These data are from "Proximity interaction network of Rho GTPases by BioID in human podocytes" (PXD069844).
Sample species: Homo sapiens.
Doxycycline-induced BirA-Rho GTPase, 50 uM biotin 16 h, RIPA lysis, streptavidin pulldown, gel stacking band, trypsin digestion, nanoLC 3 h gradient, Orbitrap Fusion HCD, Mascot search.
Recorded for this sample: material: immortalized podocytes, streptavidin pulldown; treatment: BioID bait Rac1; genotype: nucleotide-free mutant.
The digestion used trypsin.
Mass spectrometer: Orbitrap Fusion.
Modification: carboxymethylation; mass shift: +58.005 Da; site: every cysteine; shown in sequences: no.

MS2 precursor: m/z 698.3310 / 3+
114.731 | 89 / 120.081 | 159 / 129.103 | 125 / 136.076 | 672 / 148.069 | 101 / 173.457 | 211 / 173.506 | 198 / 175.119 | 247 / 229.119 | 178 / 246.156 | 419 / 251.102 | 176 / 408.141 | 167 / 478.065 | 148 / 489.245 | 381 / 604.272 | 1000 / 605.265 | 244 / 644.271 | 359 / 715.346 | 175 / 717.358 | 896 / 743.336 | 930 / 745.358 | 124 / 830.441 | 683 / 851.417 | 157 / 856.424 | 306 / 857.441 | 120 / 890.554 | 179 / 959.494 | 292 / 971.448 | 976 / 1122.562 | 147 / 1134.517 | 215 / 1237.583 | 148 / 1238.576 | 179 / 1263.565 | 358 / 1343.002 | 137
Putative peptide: [Formyl]-RAEDGSVIDYELIDQDAR
Match probability: 40%
Could also be: RAEDGS[Formyl]VIDYELIDQDAR - 35%
Same sequence; the site is what is uncertain.
Observed mass: 2091.971 Da
Peak assignments under the best match: 136.08 is imm Y, 175.12 is y1, 229.12 is int(ID), 246.16 is y2, 408.14 is int(DYE), 489.25 is y4, 604.27 is y5, 644.27 is b6, 715.35 is a7, 717.36 is y6, 743.34 is b7, 745.36 is b13^2, 830.44 is y7, 856.42 is b8, 959.49 is y8, 971.45 is b9, 1122.56 is y9, 1134.52 is b10, 1237.58 is y10, 1238.58 is y10 isotope, 1263.57 is b11